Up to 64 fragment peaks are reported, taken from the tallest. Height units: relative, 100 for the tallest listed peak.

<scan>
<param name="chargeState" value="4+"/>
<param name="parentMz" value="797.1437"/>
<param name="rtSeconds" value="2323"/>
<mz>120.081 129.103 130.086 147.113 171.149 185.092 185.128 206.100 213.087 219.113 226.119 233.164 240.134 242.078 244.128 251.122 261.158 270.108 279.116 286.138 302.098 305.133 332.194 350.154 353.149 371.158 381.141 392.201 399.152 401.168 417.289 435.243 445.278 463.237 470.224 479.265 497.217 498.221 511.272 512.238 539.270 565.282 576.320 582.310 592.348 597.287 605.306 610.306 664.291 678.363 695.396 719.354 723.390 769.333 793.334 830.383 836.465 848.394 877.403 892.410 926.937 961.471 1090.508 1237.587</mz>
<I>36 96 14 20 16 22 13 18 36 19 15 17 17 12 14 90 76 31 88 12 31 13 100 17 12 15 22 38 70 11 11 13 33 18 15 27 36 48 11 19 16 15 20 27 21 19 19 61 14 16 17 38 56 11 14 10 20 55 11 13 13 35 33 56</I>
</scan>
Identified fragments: 147.113 y1 +K | 261.158 y2 +N | 332.194 y3 +A | 445.278 y4 +L | 605.306 y5 +C[+57.0215] | 719.354 y6 +N | 848.394 y7 +E | 961.471 y8 +I | 1090.508 y9 +E | 1237.587 y10 +F | 877.403 y15^2+ | 926.937 y16^2+ +V | 279.116 b2 +MF | 392.201 b3 +I | 539.270 b4 +F | 610.306 b5 +A | 723.390 b6 +I | 836.465 b7 +L | 129.103 y1-H2O | 130.086 y1-NH3 | 244.128 y2-NH3 | 830.383 y7-H2O | 251.122 a2 | 511.272 a4 | 582.310 a5 | 695.396 a6 | 185.092 int. PD-CO | 185.128 int. AI | 213.087 int. PD | 219.113 int. FA | 270.108 int. PDG | 286.138 int. GEV | 302.098 int. DGE | 399.152 int. PDGE | 401.168 int. DGEV | 479.265 int. FIFA | 498.221 int. PDGEV | 597.287 int. PDGEVV | 120.081 immonium F
Match: MFIFAILPDGEVVGDSEKFEIENC[+57.0215]LANK [secure, 99%]
Intensity explained: 78%
Cleavages seen: 18 of 27
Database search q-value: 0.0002
Taxon: Homo sapiens
Measured neutral mass: 3184.546 Da
Order not fixed by the main ion series: M1-F2, P8-V12, G14-K18

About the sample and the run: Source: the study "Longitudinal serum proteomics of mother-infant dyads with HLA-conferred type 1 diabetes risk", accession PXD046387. Biological source: Homo sapiens. Sample conditions: material: serum; clinical group: HLA-conferred type 1 diabetes risk; time: time of delivery. Protein digestion was performed with trypsin. For these measurements the instrument was Q Exactive HF and fragmentation was done by HCD.